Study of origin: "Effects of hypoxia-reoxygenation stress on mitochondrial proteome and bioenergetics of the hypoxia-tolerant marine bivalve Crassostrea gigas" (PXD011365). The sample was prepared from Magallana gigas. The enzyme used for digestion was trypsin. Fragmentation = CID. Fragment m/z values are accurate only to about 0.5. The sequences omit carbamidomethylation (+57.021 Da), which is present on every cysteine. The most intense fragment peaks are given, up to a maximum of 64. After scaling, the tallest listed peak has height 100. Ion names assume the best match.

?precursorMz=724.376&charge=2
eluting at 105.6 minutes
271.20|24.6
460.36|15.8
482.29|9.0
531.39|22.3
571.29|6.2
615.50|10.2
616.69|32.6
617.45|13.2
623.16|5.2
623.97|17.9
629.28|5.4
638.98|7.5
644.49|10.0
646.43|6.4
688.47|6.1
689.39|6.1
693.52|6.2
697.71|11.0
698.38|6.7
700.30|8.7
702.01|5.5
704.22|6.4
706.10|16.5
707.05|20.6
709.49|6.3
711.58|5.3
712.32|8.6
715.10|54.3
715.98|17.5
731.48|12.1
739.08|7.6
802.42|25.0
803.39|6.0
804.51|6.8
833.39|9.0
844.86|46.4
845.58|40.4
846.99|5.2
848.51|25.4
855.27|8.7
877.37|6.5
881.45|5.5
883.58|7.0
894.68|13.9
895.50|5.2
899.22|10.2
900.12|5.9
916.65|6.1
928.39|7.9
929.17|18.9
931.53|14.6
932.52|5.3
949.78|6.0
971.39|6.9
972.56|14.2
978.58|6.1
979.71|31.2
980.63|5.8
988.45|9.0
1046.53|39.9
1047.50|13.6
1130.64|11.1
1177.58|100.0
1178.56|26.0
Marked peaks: 460.36 -> y4 | 531.39 -> y5 | 644.49 -> y6 | 731.48 -> y7 | 802.42 -> y8 | 931.53 -> y9 | 1046.53 -> y10 | 1177.58 -> y11 | 638.98 -> y12²⁺ | 271.20 -> b3 | 988.45 -> b10 | 629.28 -> b6-NH3 | 700.30 -> b7-NH3 | 971.39 -> b10-NH3 | 715.10 -> parent-H2O²⁺ | 803.39 -> y8 iso1 | 932.52 -> y9 iso1 | 1047.50 -> y10 iso1 | 1178.56 -> y11 iso1
Putative peptide: NGVMDEASIATVLK
ID confidence: 99%
Other contenders: none
Molecular formula: C61H106N16O22S; Monoisotopic mass: 1446.7388 Da; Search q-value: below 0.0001; Measured neutral mass: 1446.737 Da; Residues the ladder does not order: N1-G2, T11-K14